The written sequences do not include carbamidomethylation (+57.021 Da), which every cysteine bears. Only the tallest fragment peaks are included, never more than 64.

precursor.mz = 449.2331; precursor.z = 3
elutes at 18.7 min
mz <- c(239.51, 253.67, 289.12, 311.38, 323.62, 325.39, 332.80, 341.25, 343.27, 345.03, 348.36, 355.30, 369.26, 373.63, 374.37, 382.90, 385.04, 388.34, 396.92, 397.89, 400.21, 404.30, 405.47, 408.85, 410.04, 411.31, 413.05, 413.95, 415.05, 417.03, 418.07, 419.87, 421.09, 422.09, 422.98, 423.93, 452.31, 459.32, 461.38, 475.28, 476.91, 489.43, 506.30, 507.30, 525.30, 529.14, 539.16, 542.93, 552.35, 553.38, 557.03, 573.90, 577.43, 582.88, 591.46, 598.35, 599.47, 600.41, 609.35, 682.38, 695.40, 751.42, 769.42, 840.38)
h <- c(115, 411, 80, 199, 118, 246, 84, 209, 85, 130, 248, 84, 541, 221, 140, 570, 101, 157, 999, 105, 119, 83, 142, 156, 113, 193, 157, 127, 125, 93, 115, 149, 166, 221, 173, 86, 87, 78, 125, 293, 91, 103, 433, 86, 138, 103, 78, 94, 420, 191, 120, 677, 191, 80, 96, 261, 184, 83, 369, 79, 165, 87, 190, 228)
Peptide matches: none found
Observed mass: 1344.677 Da

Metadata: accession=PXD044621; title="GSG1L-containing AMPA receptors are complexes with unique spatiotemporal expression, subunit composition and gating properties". Sample: Rattus norvegicus. The peptides result from digestion with trypsin. MS/MS acquired on LTQ Orbitrap Elite. The fragment scans are low resolution (about ±0.5 m/z).